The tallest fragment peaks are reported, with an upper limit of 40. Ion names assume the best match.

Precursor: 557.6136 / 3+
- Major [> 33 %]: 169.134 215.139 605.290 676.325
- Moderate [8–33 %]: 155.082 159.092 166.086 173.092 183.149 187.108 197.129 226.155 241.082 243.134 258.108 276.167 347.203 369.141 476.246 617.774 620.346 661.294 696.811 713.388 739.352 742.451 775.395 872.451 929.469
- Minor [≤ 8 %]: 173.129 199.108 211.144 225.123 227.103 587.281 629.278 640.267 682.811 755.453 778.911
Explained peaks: 347.203 (y(3)), 476.246 (y(4)), 605.290 (y(5)), 676.325 (y(6)), 775.395 (y(7)), 872.451 (y(8)), 929.469 (y(9)), 243.134 (b(2)), 629.278 (b(5)), 587.281 (y(5)-H2O), 225.123 (b(2)-H2O), 215.139 (a(2)), 155.082 (int. GP), 169.134 (int. PV-CO), 197.129 (int. PV), 258.108 (int. EQ)
Assignment: ELEEQLGPVAEETRA
Chance of being right: 99%
Mods: none
Calculated monoisotopic mass: 1669.8159 Da
Precursor mass error: +1.8 ppm
Share of listed intensity explained: 62%
Bonds covered: 9 of 14
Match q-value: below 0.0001
Organism: Mus musculus
Observed mass: 1669.819 Da
Residues the ladder does not order: E1-L2, E3-Q5, T13-A15

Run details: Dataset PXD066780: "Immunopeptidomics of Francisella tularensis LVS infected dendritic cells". The study identifies MHC class II peptides from Francisella tularensis presented by mouse bone marrow-derived dendritic cells infected with the LVS strain or its dsbA deletion mutant, with lipopolysaccharide-stimulated uninfected cells as controls. It also compares the proteomes of in vitro cultured LVS and LVS dsbA mutant bacteria by label-free quantitation. The peptides were analyzed without enzymatic digestion. Instrument | Q Exactive.